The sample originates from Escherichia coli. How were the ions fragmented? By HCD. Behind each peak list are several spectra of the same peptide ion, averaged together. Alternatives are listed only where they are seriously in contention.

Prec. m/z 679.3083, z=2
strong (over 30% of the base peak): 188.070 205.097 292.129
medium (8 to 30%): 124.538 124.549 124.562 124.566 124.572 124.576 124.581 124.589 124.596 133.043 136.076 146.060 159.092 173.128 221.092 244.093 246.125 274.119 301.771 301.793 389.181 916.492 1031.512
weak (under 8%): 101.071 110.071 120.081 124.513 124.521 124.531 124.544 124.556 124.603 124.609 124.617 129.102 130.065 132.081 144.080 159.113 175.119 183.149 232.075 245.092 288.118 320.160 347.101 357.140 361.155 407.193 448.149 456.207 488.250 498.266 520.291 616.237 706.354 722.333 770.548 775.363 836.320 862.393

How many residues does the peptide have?
It has 12 residues.

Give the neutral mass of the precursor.
1356.602 Da, calculated as (m/z − 1.00728) × 2.

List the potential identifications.
YGVSVTDAC(+57.02)ISW (0.99)

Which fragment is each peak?
imm C(cam) 133.043; imm Y 136.076; imm W 159.092; y1 205.097; b2 221.092; y2-H2O 274.119; internal TDA 288.118; y2 292.129; b3 320.160; internal DAC(+57.02) 347.101; internal C(+57.02)IS 361.155; b4-H2O 389.181; b4 407.193; internal TDAC(+57.02) 448.149; b5-H2O 488.250; b7 722.333; b8-H2O 775.363